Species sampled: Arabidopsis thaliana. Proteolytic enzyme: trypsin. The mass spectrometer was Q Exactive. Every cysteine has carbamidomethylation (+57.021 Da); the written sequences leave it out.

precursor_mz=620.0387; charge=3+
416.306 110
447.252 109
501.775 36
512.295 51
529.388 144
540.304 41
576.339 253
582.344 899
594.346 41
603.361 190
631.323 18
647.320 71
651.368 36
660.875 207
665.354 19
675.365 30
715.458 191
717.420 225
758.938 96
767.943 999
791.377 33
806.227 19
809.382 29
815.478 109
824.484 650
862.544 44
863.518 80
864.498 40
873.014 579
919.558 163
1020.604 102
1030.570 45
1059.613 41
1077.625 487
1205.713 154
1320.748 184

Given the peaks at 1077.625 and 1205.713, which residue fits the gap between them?
The gap comes to 128.088. The residue that fits is lysine (K), residue mass 128.095.

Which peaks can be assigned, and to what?
m/z 416.306: y3
m/z 529.388: y4
m/z 715.458: y5
m/z 862.544: y6
m/z 919.558: y7
m/z 1020.604: y8
m/z 1077.625: y9
m/z 1205.713: y10
m/z 603.361: y10^2
m/z 1320.748: y11
m/z 660.875: y11^2
m/z 717.420: y12^2
m/z 767.943: y13^2
m/z 512.295: y13^3
m/z 824.484: y14^2
m/z 873.014: y15^2
m/z 582.344: y15^3
m/z 665.354: b12^2
m/z 1059.613: y9-18
m/z 594.346: y10-18^2
m/z 758.938: y13-18^2
m/z 815.478: y14-18^2
m/z 864.498: y15-17^2
m/z 540.304: int. PLTLD

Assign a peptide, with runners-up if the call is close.
IPLTLDKGTGFWILKR (prob. 99%)